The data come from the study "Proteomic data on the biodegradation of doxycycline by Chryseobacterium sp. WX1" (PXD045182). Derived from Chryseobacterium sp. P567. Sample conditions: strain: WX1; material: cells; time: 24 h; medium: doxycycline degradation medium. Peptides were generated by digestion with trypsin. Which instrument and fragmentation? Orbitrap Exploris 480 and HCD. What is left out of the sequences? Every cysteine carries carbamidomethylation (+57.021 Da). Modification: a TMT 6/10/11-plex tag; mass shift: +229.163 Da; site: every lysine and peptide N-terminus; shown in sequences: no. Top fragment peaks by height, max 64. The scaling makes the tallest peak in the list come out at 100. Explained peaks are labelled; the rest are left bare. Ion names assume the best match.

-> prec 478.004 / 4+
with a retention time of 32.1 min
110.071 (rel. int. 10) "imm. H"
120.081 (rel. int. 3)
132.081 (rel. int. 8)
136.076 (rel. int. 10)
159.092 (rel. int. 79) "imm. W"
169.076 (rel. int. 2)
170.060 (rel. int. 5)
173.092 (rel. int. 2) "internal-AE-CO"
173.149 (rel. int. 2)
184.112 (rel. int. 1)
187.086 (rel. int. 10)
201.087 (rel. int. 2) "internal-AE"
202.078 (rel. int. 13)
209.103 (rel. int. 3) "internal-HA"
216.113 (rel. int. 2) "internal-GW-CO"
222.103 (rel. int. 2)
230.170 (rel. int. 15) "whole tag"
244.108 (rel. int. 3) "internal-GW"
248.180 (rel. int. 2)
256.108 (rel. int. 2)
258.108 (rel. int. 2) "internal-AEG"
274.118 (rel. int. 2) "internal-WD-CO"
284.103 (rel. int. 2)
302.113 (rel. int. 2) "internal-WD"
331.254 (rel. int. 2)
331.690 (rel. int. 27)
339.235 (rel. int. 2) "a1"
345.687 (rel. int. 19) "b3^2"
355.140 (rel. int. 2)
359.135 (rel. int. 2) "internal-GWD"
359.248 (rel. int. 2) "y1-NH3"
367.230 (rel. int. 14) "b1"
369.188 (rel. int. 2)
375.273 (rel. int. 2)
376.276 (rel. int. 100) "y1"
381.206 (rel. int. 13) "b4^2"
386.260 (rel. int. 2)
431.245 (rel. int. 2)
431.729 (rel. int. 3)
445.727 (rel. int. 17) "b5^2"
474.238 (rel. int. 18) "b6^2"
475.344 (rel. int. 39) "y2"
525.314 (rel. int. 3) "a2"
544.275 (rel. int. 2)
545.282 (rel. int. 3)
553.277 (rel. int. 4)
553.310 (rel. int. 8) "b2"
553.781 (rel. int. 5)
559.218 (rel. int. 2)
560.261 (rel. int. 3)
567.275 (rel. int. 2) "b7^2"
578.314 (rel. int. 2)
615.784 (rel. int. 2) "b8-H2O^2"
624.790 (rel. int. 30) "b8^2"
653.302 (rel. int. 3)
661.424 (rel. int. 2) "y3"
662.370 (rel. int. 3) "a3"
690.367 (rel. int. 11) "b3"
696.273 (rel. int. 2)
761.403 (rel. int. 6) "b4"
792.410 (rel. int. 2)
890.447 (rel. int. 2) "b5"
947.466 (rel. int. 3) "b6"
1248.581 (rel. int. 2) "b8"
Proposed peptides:
- HWHAEGWDWVK, 99%
PTMs: only the fixed ones
Share of listed intensity explained: 76%
Observed mass: 1907.987 Da
Order not shown by the fragments: none